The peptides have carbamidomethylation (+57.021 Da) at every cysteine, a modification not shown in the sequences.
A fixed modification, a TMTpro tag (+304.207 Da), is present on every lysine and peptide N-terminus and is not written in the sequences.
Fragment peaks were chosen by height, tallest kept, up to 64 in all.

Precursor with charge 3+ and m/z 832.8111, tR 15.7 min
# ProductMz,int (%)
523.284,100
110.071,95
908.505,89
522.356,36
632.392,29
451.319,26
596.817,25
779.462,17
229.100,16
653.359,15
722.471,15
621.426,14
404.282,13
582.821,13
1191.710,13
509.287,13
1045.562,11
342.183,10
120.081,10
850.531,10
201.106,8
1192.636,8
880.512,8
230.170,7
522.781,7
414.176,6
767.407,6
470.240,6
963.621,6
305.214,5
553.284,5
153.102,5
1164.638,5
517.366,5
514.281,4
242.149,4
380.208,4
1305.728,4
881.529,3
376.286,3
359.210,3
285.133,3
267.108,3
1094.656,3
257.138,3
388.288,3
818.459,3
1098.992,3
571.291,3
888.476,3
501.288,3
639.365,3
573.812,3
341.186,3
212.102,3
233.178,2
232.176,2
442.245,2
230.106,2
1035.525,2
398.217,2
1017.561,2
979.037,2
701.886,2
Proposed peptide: VLDFEHFLPMLQTVAK
Estimated probability: 99%
Mods: only the fixed ones | Theoretical neutral mass: 2495.4107 Da | Matched intensity: 87% | Source protein: Myosin light polypeptide 6 (MYL6, P60660) | Residues: 64-79 | Species: Homo sapiens
Fragment ions: 110.07 imm. H, 120.08 imm. F, 201.11 internal-PM-CO, 229.10 internal-PM, 242.15 internal-LQ, 257.14 internal-HF-CO, 267.11 internal-EH, 285.13 internal-HF, 305.21 tag ion, 342.18 internal-LPM, 376.29 a1+, 398.22 internal-HFL, 404.28 b1+, 414.18 internal-FEH, 451.32 y1+, 470.24 internal-PMLQ, 514.28 b6-H2O++, 517.37 b2+, 522.36 y2+, 523.28 b6++, 571.29 internal-PMLQT, 596.82 b7++, 621.43 y3+, 632.39 b3+, 653.36 b8++, 701.89 b9++, 722.47 y4+, 767.41 b10++, 779.46 b4+, 850.53 y5+, 880.51 a5+, 908.51 b5+, 963.62 y6+, 979.04 b14-H2O++, 1017.56 a6+, 1045.56 b6+, 1094.66 y7+, 1164.64 a7+, 1191.71 y8+, 1192.64 b7+

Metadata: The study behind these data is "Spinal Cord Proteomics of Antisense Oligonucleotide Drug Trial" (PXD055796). The sample analysed here came from Homo sapiens. Conditions of this sample: run type: fraction series; material: spinal cord tissue; extract: high-pH reversed-phase peptide fraction; fraction: 43. Protein cleavage by trypsin. Acquired on Orbitrap Astral with HCD.